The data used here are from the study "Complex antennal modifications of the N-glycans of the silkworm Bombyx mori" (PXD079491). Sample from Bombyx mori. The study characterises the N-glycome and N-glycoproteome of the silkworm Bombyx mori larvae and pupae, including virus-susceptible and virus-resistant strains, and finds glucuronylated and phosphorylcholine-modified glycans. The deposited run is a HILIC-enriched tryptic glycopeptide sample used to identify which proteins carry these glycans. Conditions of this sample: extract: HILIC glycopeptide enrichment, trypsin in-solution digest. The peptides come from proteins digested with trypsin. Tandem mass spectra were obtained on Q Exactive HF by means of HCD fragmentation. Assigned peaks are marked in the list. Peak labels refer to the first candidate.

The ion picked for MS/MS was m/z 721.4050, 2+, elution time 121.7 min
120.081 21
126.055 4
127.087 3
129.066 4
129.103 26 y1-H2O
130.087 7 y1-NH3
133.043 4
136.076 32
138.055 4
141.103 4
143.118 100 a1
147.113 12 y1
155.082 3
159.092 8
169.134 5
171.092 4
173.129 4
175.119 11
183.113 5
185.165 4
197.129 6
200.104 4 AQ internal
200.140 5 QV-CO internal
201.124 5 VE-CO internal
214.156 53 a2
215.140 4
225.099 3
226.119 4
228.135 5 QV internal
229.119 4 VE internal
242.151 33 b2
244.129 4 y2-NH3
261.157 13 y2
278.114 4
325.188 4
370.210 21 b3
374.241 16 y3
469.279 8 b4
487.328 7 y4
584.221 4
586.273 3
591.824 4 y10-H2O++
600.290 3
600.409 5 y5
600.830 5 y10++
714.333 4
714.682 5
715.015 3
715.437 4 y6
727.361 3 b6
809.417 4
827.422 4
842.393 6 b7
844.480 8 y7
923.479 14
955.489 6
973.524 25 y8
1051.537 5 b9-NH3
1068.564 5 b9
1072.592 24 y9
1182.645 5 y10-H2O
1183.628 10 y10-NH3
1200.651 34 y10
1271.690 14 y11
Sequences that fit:
#1 [Carbamidomethyl]-LAQVEEDLILNK, probability 0.70